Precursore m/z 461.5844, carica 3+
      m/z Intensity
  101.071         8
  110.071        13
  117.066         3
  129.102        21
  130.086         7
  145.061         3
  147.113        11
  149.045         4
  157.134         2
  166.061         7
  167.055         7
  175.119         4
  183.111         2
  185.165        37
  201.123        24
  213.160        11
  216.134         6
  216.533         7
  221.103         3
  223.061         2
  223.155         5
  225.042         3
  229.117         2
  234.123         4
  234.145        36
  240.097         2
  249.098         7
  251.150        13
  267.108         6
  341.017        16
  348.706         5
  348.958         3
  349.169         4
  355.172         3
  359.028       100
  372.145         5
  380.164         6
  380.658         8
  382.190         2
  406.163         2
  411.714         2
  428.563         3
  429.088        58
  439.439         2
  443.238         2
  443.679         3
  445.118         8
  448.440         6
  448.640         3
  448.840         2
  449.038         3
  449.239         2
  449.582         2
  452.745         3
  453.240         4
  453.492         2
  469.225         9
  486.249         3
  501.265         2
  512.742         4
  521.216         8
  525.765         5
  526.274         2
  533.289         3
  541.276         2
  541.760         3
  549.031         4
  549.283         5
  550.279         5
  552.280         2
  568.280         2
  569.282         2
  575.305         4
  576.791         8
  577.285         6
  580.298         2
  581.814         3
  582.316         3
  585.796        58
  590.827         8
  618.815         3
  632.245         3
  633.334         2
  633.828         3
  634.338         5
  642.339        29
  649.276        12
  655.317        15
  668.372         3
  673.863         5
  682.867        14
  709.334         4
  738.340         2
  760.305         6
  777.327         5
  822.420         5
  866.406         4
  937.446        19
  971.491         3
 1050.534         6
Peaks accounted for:
147.11,y1
234.15,y2
349.17,y3
971.49,y8
486.25,y8²⁺
550.28,y9²⁺
585.80,y10²⁺
642.34,y11²⁺
428.56,y11³⁺
213.16,b2
575.31,b10²⁺
618.82,b11²⁺
129.10,y1-H2O
130.09,y1-NH3
216.13,y2-H2O
541.28,y9-H2O²⁺
541.76,y9-NH3²⁺
576.79,y10-H2O²⁺
577.29,y10-NH3²⁺
633.33,y11-H2O²⁺
633.83,y11-NH3²⁺
185.17,a2
443.24,AQSR internal
101.07,imm Q
110.07,imm H
Assignment: VLAQSRHELDSK [99%]
Molecular formula: C58H99N19O20
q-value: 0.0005
Source protein: RNA-binding protein Musashi homolog 1 (Msi1, Q61474)
Position in protein: 77-88
Neutral mass: 1381.731 Da

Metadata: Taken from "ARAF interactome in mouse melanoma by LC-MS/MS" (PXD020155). Organism: Mus musculus. Sample conditions: strain: NRAS-mutated mouse melanoma cells; material: cultured melanoma cells; medium: HAM F-12 with 10% fetal bovine serum; extract: anti-ARAF immunoprecipitation, on-bead tryptic digest. The digest was prepared with trypsin. Precursors were fragmented using HCD; instrument: Q Exactive HF-X.